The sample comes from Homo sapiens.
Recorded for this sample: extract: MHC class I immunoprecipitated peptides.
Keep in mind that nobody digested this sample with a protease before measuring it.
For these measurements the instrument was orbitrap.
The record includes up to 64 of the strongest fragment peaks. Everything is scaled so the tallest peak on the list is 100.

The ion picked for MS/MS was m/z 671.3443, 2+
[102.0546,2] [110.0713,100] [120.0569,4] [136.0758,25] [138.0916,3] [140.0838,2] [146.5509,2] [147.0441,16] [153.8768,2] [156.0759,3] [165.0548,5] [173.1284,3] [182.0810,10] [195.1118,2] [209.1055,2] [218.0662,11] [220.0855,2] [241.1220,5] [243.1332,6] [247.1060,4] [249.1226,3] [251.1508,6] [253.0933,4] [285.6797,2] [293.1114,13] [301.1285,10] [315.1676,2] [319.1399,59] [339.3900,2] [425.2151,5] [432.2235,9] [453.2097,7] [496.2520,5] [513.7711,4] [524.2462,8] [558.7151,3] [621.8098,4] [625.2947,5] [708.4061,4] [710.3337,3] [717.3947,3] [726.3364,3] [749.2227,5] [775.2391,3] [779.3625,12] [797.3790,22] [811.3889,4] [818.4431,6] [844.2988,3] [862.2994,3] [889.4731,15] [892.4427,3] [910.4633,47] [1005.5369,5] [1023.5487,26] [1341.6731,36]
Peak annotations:
* 110.0713 = H immonium
* 319.1399 = y2
* 910.4633 = b9
* 1341.6731 = parent
* 1023.5487 = b10
* 136.0758 = Y immonium
* 797.3790 = b8
* 889.4731 = y8
* 779.3625 = b8-H2O
* 182.0810 = y1
* 301.1285 = y2-H2O
* 432.2235 = y3
* 524.2462 = b5
* 453.2097 = b4
* 818.4431 = y7
* 251.1508 = int(LH)
* 496.2520 = a5
* 1005.5369 = b10-H2O
* 425.2151 = a4
* 625.2947 = b6
* 513.7711 = y9++
* 621.8098 = y11++
* 253.0933 = int(DH)
* 717.3947 = y6
* 726.3364 = b7
* 173.1284 = a2
* 209.1055 = int(HA)
Peptide matches:
#1 VTDHATTALLHY: confident, 99%
Molecular formula: C60H92N16O19 | Monoisotopic mass: 1340.6725 Da | Precursor error: +1.2 ppm | Intensity explained: 79% | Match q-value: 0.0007 | Taxon: Homo sapiens